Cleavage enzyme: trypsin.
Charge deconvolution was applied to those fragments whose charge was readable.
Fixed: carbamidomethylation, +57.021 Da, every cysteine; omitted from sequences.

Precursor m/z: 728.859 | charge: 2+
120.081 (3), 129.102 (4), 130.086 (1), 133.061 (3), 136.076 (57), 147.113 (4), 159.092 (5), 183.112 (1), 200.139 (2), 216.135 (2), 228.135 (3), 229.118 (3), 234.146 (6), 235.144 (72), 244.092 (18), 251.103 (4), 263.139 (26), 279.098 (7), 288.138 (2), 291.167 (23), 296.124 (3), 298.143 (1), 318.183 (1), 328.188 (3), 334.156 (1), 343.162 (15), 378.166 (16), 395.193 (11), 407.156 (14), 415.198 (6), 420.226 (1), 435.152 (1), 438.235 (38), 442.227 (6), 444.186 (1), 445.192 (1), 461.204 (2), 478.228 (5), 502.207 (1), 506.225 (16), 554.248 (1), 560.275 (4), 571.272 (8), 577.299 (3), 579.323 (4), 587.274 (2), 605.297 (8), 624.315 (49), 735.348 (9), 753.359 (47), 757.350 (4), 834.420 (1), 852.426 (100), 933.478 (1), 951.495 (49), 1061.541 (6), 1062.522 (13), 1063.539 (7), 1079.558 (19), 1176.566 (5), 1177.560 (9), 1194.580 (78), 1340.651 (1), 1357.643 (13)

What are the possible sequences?
VYDQVVEWFGSK
Estimated confidence: 99%

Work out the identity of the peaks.
147.113,y1 +K
234.146,y2 +S
291.167,y3 +G
438.235,y4 +F
624.315,y5 +W
753.359,y6 +E
852.426,y7 +V
951.495,y8 +V
1079.558,y9 +Q
1194.580,y10 +D
1357.643,y11 +Y
263.139,b2 +VY
378.166,b3 +D
506.225,b4 +Q
605.297,b5 +V
129.102,y1-H2O
130.086,y1-NH3
216.135,y2-H2O
420.226,y4-H2O
735.348,y6-H2O
834.420,y7-H2O
933.478,y8-H2O
1061.541,y9-H2O
1062.522,y9-NH3
1176.566,y10-H2O
1177.560,y10-NH3
235.144,a2
478.228,a4
577.299,a5
200.139,internal QV-CO
228.135,internal QV
229.118,internal VE
244.092,internal DQ
251.103,internal YD-CO
279.098,internal YD
328.188,internal VVE
334.156,internal WF
343.162,internal DQV
407.156,internal YDQ
415.198,internal VEW
442.227,internal DQVV
120.081,immonium F
136.076,immonium Y
159.092,immonium W

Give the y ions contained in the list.
y1, y2, y3, y4, y5, y6, y7, y8, y9, y10 and y11.

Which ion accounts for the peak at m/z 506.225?
The signal at m/z 506.225 corresponds to b4, namely the first 4 residues (VYDQ), charge 1+.

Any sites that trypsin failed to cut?
No missed sites.

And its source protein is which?
RNA polymerase II subunit A C-terminal domain phosphatase SSU72 (LOC113508318, A0A7E5X3S9, Trichoplusia ni), residues 113 to 124.